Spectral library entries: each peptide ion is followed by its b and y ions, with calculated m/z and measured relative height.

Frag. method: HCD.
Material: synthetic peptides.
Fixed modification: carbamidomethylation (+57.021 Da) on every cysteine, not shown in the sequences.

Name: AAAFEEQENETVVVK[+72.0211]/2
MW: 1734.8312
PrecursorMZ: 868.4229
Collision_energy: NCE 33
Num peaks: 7
143.081 575 b(2)
214.119 999 b(3)
860.472 283 y(7)
989.515 489 y(8)
1117.573 232 y(9)
1246.616 323 y(10)
1375.659 295 y(11)

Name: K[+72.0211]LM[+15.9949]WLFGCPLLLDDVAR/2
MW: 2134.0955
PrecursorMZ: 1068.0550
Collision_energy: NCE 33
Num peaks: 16
175.119 239 y(1)
246.156 101 y(2)
314.207 600 b(2)
345.224 433 y(3)
460.251 543 y(4)
461.243 941 b(3)
575.278 208 y(5)
647.322 221 b(4)
688.362 292 y(6)
760.406 113 b(5)
801.446 201 y(7)
907.475 37 b(6)
914.531 49 y(8)
964.496 15 b(7)
1011.583 999 y(9)
1228.635 278 y(11)

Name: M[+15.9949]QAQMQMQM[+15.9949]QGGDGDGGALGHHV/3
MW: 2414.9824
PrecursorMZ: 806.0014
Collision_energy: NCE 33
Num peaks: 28
255.145 588 y(2)
276.101 999 b(2)
347.138 520 b(3)
392.204 227 y(3)
449.226 461 y(4)
475.197 423 b(4)
546.247 34 y(12)++
562.310 352 y(5)
574.758 100 y(13)++
606.237 326 b(5)
633.347 128 y(6)
638.787 41 y(14)++
690.368 138 y(7)
712.305 47 y(15)++
734.296 365 b(6)
747.390 647 y(8)
841.854 36 y(17)++
862.417 145 y(9)
865.336 190 b(7)
919.438 604 y(10)
971.404 48 y(19)++
993.395 99 b(8)
1034.465 253 y(11)
1070.952 52 y(21)++
1091.486 428 y(12)
1148.508 933 y(13)
1276.567 93 y(14)
1423.602 150 y(15)

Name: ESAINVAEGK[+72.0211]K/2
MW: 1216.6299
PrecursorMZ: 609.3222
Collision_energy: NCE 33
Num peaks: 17
147.113 92 y(1)
217.082 84 b(2)
288.119 264 b(3)
347.229 106 y(2)
401.203 24 b(4)
404.250 373 y(3)
465.766 14 y(8)++
515.246 11 b(5)
533.293 241 y(4)
604.330 829 y(5)
614.314 36 b(6)
703.398 365 y(6)
814.394 9 b(8)
817.441 999 y(7)
930.525 249 y(8)
1001.563 154 y(9)
1088.595 26 y(10)

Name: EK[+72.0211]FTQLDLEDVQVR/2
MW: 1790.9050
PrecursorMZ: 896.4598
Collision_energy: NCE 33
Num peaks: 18
175.119 269 y(1)
274.187 79 y(2)
330.166 550 b(2)
402.246 184 y(3)
477.234 221 b(3)
501.314 480 y(4)
578.282 31 b(4)
616.341 269 y(5)
706.341 17 b(5)
745.384 275 y(6)
819.425 11 b(6)
858.468 574 y(7)
973.495 999 y(8)
1086.579 859 y(9)
1176.578 16 b(9)
1214.638 416 y(10)
1315.685 696 y(11)
1462.754 631 y(12)

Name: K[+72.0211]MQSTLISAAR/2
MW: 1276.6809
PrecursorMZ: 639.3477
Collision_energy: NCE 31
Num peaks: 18
175.119 274 y(1)
246.156 62 y(2)
317.193 78 y(3)
332.164 374 b(2)
366.224 2 y(7)++
404.225 356 y(4)
460.222 188 b(3)
473.769 6 y(9)++
517.309 170 y(5)
547.254 41 b(4)
630.393 178 y(6)
648.302 14 b(5)
731.441 201 y(7)
761.386 13 b(6)
818.473 587 y(8)
946.532 999 y(9)
1032.539 7 b(9)
1077.572 255 y(10)

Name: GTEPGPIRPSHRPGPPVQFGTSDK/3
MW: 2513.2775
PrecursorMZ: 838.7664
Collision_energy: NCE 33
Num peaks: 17
147.113 852 y(1)
159.076 243 b(2)
262.140 416 y(2)
349.172 404 y(3)
507.241 314 y(5)
643.342 287 b(12)++
782.368 178 y(7)
853.934 216 y(16)++
866.966 165 b(17)++
930.995 392 b(18)++
931.985 419 y(17)++
992.516 209 b(10)
1004.529 261 b(19)++
1033.040 753 b(20)++
1114.090 908 y(21)++
1184.593 999 b(23)++
1229.616 298 y(12)

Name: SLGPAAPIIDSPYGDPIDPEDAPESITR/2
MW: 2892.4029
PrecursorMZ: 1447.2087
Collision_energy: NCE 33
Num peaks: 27
175.119 59 y(1)
258.145 17 b(3)
276.167 37 y(2)
355.198 15 b(4)
389.251 19 y(3)
426.235 37 b(5)
476.283 82 y(4)
497.272 111 b(6)
594.325 18 b(7)
605.325 12 y(5)
702.378 184 y(6)
707.409 27 b(8)
773.415 427 y(7)
820.493 27 b(9)
888.442 42 y(8)
935.520 12 b(10)
936.437 13 y(17)++
1022.552 18 b(11)
1114.537 999 y(10)
1229.564 68 y(11)
1339.689 19 b(14)
1342.649 12 y(12)
1439.701 328 y(13)
1554.728 19 y(14)
1611.750 33 y(15)
1871.866 50 y(17)
1958.898 36 y(18)

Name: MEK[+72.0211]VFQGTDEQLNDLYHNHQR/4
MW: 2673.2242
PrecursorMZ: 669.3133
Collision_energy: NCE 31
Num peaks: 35
175.119 482 y(1)
231.118 19 y(5)+++
261.090 140 b(2)
277.643 34 y(4)++
303.178 120 y(2)
346.173 57 y(5)++
354.175 54 b(5)++
418.205 64 b(6)++
427.704 97 y(6)++
440.236 157 y(3)
461.206 999 b(3)
484.246 123 y(7)++
497.239 44 b(8)++
541.760 102 y(8)++
554.279 350 y(4)
560.275 537 b(4)
598.781 419 y(9)++
613.951 16 y(15)+++
655.323 593 y(10)++
691.338 371 y(5)
707.343 120 b(5)
719.353 280 y(11)++
783.874 207 y(12)++
841.388 209 y(13)++
854.402 184 y(6)
891.911 54 y(14)++
892.423 278 b(7)
920.422 172 y(15)++
967.486 187 y(7)
984.451 21 y(16)++
1057.986 40 y(17)++
1082.513 20 y(8)
1196.556 53 y(9)
1309.640 27 y(10)
1566.741 13 y(12)

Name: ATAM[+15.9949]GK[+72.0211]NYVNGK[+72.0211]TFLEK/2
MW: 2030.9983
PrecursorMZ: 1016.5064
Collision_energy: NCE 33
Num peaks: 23
147.113 283 y(1)
173.092 117 b(2)
244.129 231 b(3)
276.155 348 y(2)
389.239 417 y(3)
391.165 264 b(4)
448.186 69 b(5)
536.308 481 y(4)
637.356 767 y(5)
648.302 138 b(6)
762.345 92 b(7)
837.472 180 y(6)
894.493 595 y(7)
925.408 142 b(8)
1008.536 999 y(8)
1024.477 55 b(9)
1107.604 737 y(9)
1195.541 31 b(11)
1270.668 520 y(10)
1384.711 724 y(11)
1395.657 44 b(12)
1584.827 84 y(12)
1641.848 282 y(13)

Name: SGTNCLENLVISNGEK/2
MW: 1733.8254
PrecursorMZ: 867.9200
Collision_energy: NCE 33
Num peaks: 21
145.061 68 b(2)
147.113 146 y(1)
246.108 99 b(3)
276.155 55 y(2)
333.177 229 y(3)
360.151 156 b(4)
447.220 275 y(4)
520.182 115 b(5)
534.252 999 y(5)
633.266 29 b(6)
647.336 787 y(6)
746.404 508 y(7)
762.309 35 b(7)
859.488 229 y(8)
876.352 23 b(8)
973.531 382 y(9)
989.436 98 b(9)
1102.574 551 y(10)
1215.658 320 y(11)
1375.689 158 y(12)
1489.732 39 y(13)

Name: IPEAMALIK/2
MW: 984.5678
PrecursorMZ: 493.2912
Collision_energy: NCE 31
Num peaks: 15
147.113 228 y(1)
211.144 141 b(2)
260.197 95 y(2)
323.701 96 y(6)++
340.187 5 b(3)
373.281 29 y(3)
411.224 51 b(4)
436.749 999 y(8)++
542.264 6 b(5)
575.359 74 y(5)
613.301 159 b(6)
646.396 264 y(6)
726.385 104 b(7)
775.438 199 y(7)
872.491 233 y(8)

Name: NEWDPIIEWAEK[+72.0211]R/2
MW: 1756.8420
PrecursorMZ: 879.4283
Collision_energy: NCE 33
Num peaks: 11
175.119 265 y(1)
244.093 430 b(2)
375.235 77 y(2)
430.172 107 b(3)
575.315 111 y(4)
761.394 209 y(5)
890.437 212 y(6)
1003.521 243 y(7)
1213.658 999 y(9)
1328.684 289 y(10)
1514.764 122 y(11)